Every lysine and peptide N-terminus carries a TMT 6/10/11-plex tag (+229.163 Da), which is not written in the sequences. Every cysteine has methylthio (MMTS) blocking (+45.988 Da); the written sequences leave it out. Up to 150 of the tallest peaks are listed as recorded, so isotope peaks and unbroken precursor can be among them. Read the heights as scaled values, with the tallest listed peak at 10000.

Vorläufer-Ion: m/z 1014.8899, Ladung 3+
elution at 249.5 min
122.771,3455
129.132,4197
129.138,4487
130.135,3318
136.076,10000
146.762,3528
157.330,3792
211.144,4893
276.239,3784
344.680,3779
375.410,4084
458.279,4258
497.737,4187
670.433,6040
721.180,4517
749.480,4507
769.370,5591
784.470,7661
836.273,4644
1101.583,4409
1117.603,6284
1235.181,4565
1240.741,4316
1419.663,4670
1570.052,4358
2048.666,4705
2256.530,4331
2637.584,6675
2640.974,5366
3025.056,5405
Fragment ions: 769.370 = y7, 458.279 = b2 +LD, 670.433 = b4 +VL, 784.470 = b5 +N, 1117.603 = b8-H2O, 136.076 = imm Y, 129.132 = tag reporter, 129.138 = tag reporter, 130.135 = tag reporter
Possible sequences:
1. LDVLNYTSIPLYLPEVTIGAHQSNR (prob. 0.60)
Neutral mass: 3041.648 Da

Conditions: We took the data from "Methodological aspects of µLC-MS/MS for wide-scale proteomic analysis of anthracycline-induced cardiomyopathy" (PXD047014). Source species: Oryctolagus cuniculus. Recorded for this sample: strain: New Zealand White; material: left ventricular myocardium; tmt channels: daunorubicin-treated and saline control, 3 animals each. The proteins had been digested by trypsin. The instrument was Q Exactive, and the fragmentation method was HCD.